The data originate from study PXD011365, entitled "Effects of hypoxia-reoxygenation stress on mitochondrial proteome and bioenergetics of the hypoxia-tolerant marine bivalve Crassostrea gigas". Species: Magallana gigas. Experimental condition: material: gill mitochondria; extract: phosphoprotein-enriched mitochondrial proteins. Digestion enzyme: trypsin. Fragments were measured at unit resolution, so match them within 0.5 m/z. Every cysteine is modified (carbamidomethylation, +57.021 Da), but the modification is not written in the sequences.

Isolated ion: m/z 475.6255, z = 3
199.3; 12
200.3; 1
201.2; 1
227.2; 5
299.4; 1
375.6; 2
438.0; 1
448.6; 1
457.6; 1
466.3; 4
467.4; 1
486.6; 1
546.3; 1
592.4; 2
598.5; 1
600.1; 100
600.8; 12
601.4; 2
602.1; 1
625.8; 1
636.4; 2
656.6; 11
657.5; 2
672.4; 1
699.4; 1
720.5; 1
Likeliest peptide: ILFRPVVNELPK, 99%
Error: -0.3 ppm
Cleavages seen: 2 of 11
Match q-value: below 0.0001
Marked peaks: 600.1 (y10²⁺), 656.6 (y11²⁺), 227.2 (b2), 199.3 (a2)